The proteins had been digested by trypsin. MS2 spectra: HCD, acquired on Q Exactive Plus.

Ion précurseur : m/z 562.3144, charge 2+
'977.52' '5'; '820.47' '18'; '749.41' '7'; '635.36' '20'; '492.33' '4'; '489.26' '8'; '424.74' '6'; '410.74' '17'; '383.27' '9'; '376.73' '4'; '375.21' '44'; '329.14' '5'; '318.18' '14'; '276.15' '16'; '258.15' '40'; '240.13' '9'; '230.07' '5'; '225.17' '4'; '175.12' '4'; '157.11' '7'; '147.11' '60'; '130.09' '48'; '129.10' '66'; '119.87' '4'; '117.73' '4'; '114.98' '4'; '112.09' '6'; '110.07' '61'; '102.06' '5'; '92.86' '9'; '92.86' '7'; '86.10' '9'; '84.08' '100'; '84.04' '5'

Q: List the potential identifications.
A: RIIHDNVEK
Confidence: 0.98

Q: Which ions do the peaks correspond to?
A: y1 (147.11), y2 (276.15), y4 (489.26), b3 (383.27), b5 (635.36), b5^2 (318.18), b6 (749.41), b6^2 (375.21), b7^2 (424.74), b8 (977.52), y1-H2O (129.10), y1-NH3 (130.09), y2-H2O (258.15), imm. E-H2O (84.04), imm. K-NH3 (84.08), imm. L/I (86.10), imm. E (102.06), imm. H (110.07), imm. R-NH3 (112.09)

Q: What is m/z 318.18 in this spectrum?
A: The signal at m/z 318.18 is annotated b5^2: the first 5 residues (RIIHD), charge 2+.